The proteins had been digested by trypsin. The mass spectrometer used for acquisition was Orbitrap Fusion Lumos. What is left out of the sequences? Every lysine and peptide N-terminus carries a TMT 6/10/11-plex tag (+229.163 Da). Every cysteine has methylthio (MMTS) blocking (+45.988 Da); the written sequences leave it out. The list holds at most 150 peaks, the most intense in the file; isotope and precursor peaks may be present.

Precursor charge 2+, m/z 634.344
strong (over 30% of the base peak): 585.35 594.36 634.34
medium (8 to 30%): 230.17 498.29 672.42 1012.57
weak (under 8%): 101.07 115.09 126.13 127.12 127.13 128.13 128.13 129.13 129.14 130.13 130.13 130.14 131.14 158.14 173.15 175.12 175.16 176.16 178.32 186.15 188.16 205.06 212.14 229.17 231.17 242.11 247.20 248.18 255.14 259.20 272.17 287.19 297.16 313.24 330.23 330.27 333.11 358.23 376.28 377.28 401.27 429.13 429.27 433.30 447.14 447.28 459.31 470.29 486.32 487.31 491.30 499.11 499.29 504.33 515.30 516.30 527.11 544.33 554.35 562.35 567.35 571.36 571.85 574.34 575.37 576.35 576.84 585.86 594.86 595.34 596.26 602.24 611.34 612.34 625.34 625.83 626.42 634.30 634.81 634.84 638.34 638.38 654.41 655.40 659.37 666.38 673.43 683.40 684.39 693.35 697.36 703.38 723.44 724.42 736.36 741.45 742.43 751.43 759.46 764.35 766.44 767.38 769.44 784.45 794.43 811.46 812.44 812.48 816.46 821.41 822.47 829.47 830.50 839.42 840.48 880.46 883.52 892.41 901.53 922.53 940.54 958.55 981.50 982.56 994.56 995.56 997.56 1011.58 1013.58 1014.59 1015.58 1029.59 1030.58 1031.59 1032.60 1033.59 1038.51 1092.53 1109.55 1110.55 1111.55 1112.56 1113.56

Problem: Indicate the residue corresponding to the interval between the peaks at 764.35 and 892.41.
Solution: They sit 128.06 apart, and that matches glutamine (Q) (residue mass 128.06).

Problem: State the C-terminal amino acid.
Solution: The residue is lysine (K).

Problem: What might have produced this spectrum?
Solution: {"GAAS(ph)PAQK": 0.99}

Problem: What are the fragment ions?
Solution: immonium Q 101.07 | tag reporter 126.13 | tag reporter 127.12 | tag reporter 127.13 | tag reporter 128.13 | tag reporter 128.13 | tag reporter 129.13 | tag reporter 129.14 | tag reporter 130.13 | tag reporter 130.13 | tag reporter 130.14 | tag reporter 131.14 | whole tag 230.17 | whole tag isotope 231.17 | a1 259.20 | b1 287.19 | int(PAQ) 297.16 | a2 330.23 | b2 358.23 | y1 376.28 | y1 isotope 377.28 | a3 401.27 | b3 429.27 | y2-H2O 486.32 | y2-NH3 487.31 | b4-H3PO4 498.29 | b4-H3PO4 isotope 499.29 | y2 504.33 | y3 575.37 | parent-H3PO4++ 585.35 | parent-H3PO4++ isotope 585.86 | b5-H3PO4 595.34 | b4 596.26 | parent-H2O++ 625.34 | parent++ 634.34 | parent++ isotope 634.84 | y4-H2O 654.41 | y4-NH3 655.40 | b6-H3PO4 666.38 | y4 672.42 | y4 isotope 673.43 | a6 736.36 | y5-H3PO4 741.45 | b6 764.35 | b7-H3PO4 794.43 | y6-H3PO4 812.48 | y5-H2O 821.41 | y5 839.42 | y7-H3PO4 883.52 | b7 892.41 | y7 981.50

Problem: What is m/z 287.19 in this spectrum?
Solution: The peak at m/z 287.19 is b1: the first residue (G), charge 1+.

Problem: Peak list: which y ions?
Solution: y1, y2, y3, y4, y5 and y7.

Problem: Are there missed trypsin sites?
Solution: No, none.